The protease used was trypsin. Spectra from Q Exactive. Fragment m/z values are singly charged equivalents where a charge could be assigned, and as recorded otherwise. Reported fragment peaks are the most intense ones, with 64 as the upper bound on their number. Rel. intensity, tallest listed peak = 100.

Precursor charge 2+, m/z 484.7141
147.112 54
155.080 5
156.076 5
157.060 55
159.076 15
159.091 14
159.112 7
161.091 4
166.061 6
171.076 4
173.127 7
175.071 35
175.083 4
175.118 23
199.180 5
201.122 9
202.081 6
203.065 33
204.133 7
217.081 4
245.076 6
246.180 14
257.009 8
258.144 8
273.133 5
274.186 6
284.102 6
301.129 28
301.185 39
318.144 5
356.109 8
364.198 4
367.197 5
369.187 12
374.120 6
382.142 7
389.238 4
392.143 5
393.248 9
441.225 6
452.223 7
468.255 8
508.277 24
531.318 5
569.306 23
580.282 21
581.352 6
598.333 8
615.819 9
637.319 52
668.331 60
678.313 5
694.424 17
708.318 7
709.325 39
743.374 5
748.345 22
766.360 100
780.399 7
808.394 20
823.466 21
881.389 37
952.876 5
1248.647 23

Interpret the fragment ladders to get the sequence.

Neutral mass 967.414 Da (precursor m/z 484.7141, 2+).

y series read C-terminus first; origin at water plus a proton (19.018):
y1 147.112: +128.094 = K
y2 246.180: +99.068 = V
y3 393.248: +147.068 = F
y4 508.277: +115.029 = D
y5 637.319: +129.042 = E
y6 766.360: +129.041 = E
y7 881.389: +115.029 = D
Remaining mass between the last y ion and MH+: 87.03 = S

Answer: the peptide is SDEEDFVK, with calculated mass 967.413 Da.

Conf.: almost certain, 99%
Ion assignments: 147.112: y1+, 246.180: y2+, 393.248: y3+, 508.277: y4+, 637.319: y5+, 766.360: y6+, 881.389: y7+, 203.065: b2+, 748.345: y6-H2O+, 175.071: a2+, 356.109: internal DEE-H2O, 374.120: internal DEE, 392.143: internal EDF